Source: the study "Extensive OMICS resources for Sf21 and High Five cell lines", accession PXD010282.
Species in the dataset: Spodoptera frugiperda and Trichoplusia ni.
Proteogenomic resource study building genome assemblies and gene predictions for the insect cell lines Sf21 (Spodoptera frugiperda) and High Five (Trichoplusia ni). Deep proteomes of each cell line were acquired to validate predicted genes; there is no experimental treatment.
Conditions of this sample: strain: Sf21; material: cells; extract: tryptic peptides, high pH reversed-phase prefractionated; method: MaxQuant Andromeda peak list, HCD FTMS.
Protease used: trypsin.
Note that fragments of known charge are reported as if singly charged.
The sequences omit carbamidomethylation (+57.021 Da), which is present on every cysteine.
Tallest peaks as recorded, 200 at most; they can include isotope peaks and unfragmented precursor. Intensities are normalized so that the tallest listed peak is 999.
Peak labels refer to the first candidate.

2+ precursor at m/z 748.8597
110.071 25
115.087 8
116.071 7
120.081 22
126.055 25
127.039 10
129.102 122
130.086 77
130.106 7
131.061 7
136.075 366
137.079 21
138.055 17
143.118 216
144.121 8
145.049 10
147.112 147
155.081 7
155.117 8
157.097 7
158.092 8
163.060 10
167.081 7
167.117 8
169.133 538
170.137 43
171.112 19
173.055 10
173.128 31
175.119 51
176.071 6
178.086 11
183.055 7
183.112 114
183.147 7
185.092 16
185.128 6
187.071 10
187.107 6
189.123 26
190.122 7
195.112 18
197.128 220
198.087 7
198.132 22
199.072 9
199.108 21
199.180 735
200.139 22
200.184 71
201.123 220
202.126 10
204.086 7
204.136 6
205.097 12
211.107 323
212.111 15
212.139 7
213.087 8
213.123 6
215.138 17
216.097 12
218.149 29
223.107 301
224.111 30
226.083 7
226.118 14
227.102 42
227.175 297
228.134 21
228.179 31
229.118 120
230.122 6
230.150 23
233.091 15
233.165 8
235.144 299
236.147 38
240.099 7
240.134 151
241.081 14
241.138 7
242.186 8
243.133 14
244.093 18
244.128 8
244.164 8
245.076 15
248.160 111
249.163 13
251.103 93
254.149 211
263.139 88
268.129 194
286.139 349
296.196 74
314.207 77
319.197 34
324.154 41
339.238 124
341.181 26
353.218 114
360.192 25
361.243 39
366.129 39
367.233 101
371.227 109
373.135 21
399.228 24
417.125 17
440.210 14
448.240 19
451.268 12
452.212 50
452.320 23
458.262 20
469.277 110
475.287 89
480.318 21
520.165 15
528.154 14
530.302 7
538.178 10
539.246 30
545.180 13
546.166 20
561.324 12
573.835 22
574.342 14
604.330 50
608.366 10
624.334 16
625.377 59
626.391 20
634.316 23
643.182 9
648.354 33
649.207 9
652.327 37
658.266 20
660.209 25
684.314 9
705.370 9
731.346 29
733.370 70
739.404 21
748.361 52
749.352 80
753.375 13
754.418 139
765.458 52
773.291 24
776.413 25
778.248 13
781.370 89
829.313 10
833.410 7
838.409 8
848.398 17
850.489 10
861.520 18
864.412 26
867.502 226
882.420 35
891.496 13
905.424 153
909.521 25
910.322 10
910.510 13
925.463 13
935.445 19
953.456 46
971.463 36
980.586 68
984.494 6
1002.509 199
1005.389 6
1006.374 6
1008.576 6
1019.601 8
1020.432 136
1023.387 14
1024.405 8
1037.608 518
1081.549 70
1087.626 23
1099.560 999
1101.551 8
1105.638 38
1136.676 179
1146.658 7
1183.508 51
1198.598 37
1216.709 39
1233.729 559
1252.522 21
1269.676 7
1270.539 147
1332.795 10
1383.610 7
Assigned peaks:
y1: 147.112
y2: 248.160
y3: 361.243
y4: 475.287
y5: 604.330
y6: 733.370
y7: 848.398
y8: 905.424
y10: 1183.508
y11: 1270.539
b2: 227.175
b3: 314.207
y1-H2O: 129.102
y1-NH3: 130.086
y2-H2O: 230.150
y4-NH3: 458.262
y11-H2O: 1252.522
b3-H2O: 296.196
a2: 199.180
int(SYD): 366.129
int(EEN): 373.135
int(DGDE): 417.125
Y immonium: 136.075
y1-H2O M+1: 130.106
Y immonium M+1: 137.079
a2 M+1: 200.184
b2 M+1: 228.179
y2 M+1: 249.163
First choice: LLSYDGDEENITK, 99%
Modified residues: none; Elemental formula: C64H101N15O26; Precursor error: +0.4 ppm; Intensity explained: 23%; Bond coverage: 10 of 12; Observed mass: 1495.705 Da